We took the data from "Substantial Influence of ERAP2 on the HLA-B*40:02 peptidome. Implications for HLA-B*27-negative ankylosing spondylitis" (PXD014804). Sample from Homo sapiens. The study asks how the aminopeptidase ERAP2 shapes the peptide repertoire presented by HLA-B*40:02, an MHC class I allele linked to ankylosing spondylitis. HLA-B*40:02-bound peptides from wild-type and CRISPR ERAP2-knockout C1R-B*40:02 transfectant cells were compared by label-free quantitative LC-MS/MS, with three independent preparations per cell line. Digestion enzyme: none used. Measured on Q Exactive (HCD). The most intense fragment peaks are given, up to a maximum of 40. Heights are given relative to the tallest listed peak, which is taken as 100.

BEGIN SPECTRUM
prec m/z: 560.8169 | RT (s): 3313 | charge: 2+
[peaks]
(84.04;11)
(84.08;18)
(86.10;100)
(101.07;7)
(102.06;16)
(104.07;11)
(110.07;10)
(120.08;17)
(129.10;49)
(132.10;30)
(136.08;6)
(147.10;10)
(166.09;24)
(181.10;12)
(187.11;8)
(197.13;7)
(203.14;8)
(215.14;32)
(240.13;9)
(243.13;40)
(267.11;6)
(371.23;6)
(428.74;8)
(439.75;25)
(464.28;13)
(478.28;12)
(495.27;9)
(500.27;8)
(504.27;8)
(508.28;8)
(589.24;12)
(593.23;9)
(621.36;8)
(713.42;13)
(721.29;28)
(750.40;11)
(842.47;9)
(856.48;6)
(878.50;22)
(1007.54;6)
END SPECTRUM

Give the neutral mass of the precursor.
From (m/z − 1.00728) × 2 we get 1119.619 Da.

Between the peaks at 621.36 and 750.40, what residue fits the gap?
Gap: 129.04 | Match: glutamate (E) | Residue mass: 129.04

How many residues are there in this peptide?
9 amino acid residues.

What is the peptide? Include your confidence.
IEKEIKDVF
ID confidence: 0.99
Could also be: none found

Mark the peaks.
84.04 = Imm-E-H2O, 84.08 = Imm-K-NH3, 86.10 = Imm-L/I, 102.06 = Imm-E, 120.08 = Imm-F, 166.09 = y1, 215.14 = a2, 243.13 = b2, 371.23 = b3, 428.74 = b7 2+, 439.75 = y7 2+, 478.28 = b8 2+, 495.27 = y8-H2O 2+, 500.27 = b4, 504.27 = y8 2+, 508.28 = y4, 621.36 = y5, 750.40 = y6, 856.48 = b7, 878.50 = y7, 1007.54 = y8

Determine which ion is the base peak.
The ion observed at m/z 86.10 is Imm-L/I. It represents the immonium ion of leucine or isoleucine.

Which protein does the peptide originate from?
DNA-directed RNA polymerase I subunit RPA1 (POLR1A, O95602), residues 1621 to 1629.

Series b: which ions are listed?
b2, b3, b4, b7 and b8.